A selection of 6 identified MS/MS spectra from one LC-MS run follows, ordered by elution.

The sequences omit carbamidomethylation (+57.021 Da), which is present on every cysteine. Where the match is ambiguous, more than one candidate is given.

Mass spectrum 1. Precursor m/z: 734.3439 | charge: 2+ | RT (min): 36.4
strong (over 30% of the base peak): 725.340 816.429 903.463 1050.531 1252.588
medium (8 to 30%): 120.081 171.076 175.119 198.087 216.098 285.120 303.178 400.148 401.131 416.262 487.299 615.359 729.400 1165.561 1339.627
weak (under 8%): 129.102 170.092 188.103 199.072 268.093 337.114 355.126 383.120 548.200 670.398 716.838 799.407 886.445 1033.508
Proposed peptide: QSSDFSSNQALQR - confident
Theoretical neutral mass: 1466.6750 Da; Precursor error: -1.2 ppm; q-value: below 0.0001
Matched peaks:
  120.081 imm(F)
  175.119 y1
  188.103 a2
  198.087 b2-H2O
  199.072 b2-NH3
  216.098 b2
  285.120 b3-H2O
  303.178 y2
  400.148 b4-H2O
  401.131 b4-NH3
  416.262 y3
  487.299 y4
  548.200 b5-NH3
  615.359 y5
  725.340 precursor-H2O^2
  729.400 y6
  799.407 y7-NH3
  816.429 y7
  886.445 y8-NH3
  903.463 y8
  1033.508 y9-NH3
  1050.531 y9
  1165.561 y10
  1252.588 y11
  1339.627 y12

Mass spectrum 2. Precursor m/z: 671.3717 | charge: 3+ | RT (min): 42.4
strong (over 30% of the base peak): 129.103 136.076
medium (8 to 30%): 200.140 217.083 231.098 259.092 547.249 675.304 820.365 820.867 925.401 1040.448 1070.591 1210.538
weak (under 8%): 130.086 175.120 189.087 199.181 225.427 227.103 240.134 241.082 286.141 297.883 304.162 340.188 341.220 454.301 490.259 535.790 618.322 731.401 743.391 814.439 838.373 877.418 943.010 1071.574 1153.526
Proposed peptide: KAEVESVAKPEIIQTNQK - probable
Theoretical neutral mass: 2011.0950 Da; Precursor error: -0.8 ppm; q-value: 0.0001
Matched peaks:
  129.103 y1-H2O
  130.086 y1-NH3
  200.140 b2
  490.259 y4
  535.790 y9^2
  618.322 y5
  731.401 y6
  743.391 b7
  814.439 b8
  1070.591 y9

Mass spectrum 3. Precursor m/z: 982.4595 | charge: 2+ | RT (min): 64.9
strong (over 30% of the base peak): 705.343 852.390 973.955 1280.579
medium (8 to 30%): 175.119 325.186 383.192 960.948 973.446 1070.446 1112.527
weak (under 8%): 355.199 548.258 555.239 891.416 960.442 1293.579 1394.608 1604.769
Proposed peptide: [Gln->pyro-Glu]-QATVGDVNTSRPGMFNMR - probable
Theoretical neutral mass: 1962.9040 Da; Precursor error: +0.2 ppm; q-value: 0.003
Matched peaks:
  175.119 y1
  355.199 a4
  383.192 b4
  548.258 y9^2
  555.239 b6
  705.343 y12^2
  852.390 y7
  891.416 y16^2
  973.446 precursor-H2O^2
  973.955 precursor-NH3^2
  1112.527 b11
  1293.579 y11-NH3

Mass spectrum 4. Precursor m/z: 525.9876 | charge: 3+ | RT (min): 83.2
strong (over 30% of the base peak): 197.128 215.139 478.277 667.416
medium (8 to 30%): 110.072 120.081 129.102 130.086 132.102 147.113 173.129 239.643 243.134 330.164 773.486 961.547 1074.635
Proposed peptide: ELPRPPIASLELIK - probable
Theoretical neutral mass: 1574.9396 Da; Precursor error: +0.9 ppm; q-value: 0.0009
Matched peaks:
  129.102 y1-H2O
  130.086 y1-NH3
  147.113 y1
  215.139 a2
  239.643 b4-H2O^2
  243.134 b2
  330.164 internal SLE
  478.277 b4-H2O
  667.416 y12^2
  773.486 y7
  961.547 b9
  1074.635 b10

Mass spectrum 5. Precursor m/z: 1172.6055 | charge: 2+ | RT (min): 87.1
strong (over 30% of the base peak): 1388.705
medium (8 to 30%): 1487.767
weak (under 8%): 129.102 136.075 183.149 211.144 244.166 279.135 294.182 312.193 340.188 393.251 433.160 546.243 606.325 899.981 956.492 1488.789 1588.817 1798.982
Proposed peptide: LSETDPLTVPLQSDEIAGSFPK - probable
Theoretical neutral mass: 2343.1846 Da; Precursor error: +5.1 ppm; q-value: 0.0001
Matched peaks:
  129.102 y1-H2O
  183.149 internal PL-CO
  211.144 internal PL
  244.166 y2
  294.182 internal PLT-H2O
  312.193 internal PLT
  433.160 internal SETD
  546.243 b5
  606.325 y6
  899.981 y17^2
  956.492 b9
  1388.705 y13
  1487.767 y14
  1588.817 y15
  1798.982 y17

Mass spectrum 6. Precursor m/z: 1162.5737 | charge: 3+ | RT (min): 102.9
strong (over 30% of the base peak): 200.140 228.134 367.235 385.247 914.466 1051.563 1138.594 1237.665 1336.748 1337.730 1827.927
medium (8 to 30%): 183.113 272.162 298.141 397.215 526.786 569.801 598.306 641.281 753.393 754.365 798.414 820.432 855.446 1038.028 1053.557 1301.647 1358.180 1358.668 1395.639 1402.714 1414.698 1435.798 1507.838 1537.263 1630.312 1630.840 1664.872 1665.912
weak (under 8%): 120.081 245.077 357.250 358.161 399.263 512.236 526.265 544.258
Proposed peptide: QVSVDELLDADEVFCTGTAVVVSPVGSITHQGR - probable
Theoretical neutral mass: 3484.7144 Da; Precursor error: -4.3 ppm; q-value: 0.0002
Matched peaks:
  120.081 imm(F)
  200.140 a2
  228.134 b2
  245.077 internal DE
  272.162 internal TAV
  298.141 b3-NH3
  358.161 internal DEL
  385.247 internal VVVS
  397.215 b4-NH3
  512.236 b5-NH3
  569.801 y11^2
  598.306 y5
  641.281 b6-NH3
  754.365 b7-NH3
  798.414 y7
  855.446 y8
  1051.563 y10
  1138.594 y11
  1237.665 y12
  1301.647 y25^2
  1336.748 y13
  1358.180 y26^2
  1414.698 y27^2
  1435.798 y14

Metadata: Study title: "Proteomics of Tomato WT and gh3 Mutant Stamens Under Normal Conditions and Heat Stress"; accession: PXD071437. Organism: Solanum lycopersicum. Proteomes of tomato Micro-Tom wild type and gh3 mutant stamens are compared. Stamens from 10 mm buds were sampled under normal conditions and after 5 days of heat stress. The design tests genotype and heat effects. Experimental condition: strain: Micro-Tom; material: stamens from 10 mm floral buds. Enzyme used for proteolysis: trypsin. Data were collected on Q Exactive.